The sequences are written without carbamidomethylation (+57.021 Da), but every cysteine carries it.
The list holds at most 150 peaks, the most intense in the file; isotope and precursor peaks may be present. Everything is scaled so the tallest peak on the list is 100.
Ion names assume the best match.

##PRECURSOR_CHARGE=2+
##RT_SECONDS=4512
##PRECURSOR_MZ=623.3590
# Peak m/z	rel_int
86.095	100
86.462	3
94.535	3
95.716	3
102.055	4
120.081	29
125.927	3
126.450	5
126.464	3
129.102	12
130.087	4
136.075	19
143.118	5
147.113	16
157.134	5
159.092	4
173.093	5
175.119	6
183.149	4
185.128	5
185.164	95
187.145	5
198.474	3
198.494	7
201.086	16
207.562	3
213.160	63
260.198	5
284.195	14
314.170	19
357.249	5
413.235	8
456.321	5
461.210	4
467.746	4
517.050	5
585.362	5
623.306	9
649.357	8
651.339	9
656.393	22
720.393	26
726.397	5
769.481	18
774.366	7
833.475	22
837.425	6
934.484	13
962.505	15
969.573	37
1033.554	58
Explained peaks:
147.113 → y1
260.198 → y2
649.357 → y5
720.393 → y6
833.475 → y7
962.505 → y8
1033.554 → y9
213.160 → b2
284.195 → b3
413.235 → b4
726.397 → b7
129.102 → y1-H2O
130.087 → y1-NH3
656.393 → y6-CH4SO
769.481 → y7-CH4SO
185.164 → a2
157.134 → LA-CO internal
173.093 → AE-CO internal
185.128 → LA internal
201.086 → AE internal
314.170 → LAE internal
86.095 → imm L/I
102.055 → imm E
Possible sequences:
- VLAELAEM[Oxidation]ILK: 0.99
PTMs: oxidation on M8; Chemical formula: C56H100N12O17S; Theoretical neutral mass: 1244.7050 Da; Backbone bonds with an ion: 8 of 10; From protein: NADP-dependent oxidoreductase domain-containing protein (SMACR_03307, A0A8S9A1J7); Protein positions: 173-183; Species: Sordaria macrospora; Measured neutral mass: 1244.703 Da

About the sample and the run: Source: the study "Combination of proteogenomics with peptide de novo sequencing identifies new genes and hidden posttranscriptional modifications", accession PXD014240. Taxonomy: Sordaria macrospora. Conditions of this sample: strain: R19027 (wild type); genotype: wild type; genome: PRJNA391581; material: mycelium; time: 7 days; medium: BMM liquid medium; method: trypsin digestion, pH 8. Enzyme used for proteolysis: trypsin.